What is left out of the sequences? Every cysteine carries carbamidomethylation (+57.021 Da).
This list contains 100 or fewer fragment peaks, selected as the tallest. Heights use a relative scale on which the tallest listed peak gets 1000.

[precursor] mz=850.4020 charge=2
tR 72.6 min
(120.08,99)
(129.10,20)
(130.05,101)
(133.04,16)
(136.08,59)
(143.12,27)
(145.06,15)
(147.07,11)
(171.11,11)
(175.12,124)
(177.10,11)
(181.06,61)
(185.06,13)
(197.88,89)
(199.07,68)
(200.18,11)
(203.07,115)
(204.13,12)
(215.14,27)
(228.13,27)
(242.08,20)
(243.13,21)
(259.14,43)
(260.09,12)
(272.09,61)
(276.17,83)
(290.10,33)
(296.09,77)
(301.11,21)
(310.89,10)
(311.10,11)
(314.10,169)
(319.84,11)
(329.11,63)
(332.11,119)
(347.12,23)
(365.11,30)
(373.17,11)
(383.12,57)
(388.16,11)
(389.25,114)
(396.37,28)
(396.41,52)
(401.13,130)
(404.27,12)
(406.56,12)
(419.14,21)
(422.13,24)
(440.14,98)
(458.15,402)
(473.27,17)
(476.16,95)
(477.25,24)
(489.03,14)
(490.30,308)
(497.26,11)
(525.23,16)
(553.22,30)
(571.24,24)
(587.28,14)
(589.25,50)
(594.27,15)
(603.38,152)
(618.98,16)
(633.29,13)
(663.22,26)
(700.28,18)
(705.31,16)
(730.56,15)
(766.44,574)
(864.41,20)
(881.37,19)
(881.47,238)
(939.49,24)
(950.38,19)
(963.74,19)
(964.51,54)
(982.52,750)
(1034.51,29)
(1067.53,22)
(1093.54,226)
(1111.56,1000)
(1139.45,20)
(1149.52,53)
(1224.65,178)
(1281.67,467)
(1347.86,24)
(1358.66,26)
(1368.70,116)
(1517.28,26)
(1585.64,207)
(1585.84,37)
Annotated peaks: 175.12 is y1, 276.17 is y2, 389.25 is y3, 490.30 is y4, 603.38 is y5, 766.44 is y6, 881.47 is y7, 982.52 is y8, 1111.56 is y9, 1224.65 is y10, 1281.67 is y11, 1368.70 is y12, 130.05 is b1, 332.11 is b3, 419.14 is b4, 476.16 is b5, 589.25 is b6, 259.14 is y2-NH3, 473.27 is y4-NH3, 964.51 is y8-H2O, 1093.54 is y9-H2O, 199.07 is b2-H2O, 314.10 is b3-H2O, 401.13 is b4-H2O, 458.15 is b5-H2O, 571.24 is b6-H2O, 700.28 is b7-H2O, 143.12 is internal GL-CO, 145.06 is internal SG, 171.11 is internal GL, 185.06 is internal SD-H2O, 203.07 is internal SD, 215.14 is internal LT, 242.08 is internal DSG-H2O, 243.13 is internal LE, 260.09 is internal DSG, 272.09 is internal SDS-H2O, 290.10 is internal SDS, 347.12 is internal SDSG, 373.17 is internal DSGL, 136.08 is imm. Y
Match: [+42.0106]-SSDSGLETDYLTLTR
Estimated confidence: confident
Competing matches: n/a
Formula: C71H114N18O30; Bond coverage: 13 of 14; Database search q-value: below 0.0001; Organism: Schistosoma mansoni; Observed mass: 1698.789 Da; Residues the ladder does not order: S2-D3

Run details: The sample comes from Schistosoma mansoni. Sample conditions: material: esophageal fragment of adult worm; time: adult, 45 days after mouse infection. The digest was prepared with trypsin. Analysis was carried out on Q Exactive HF.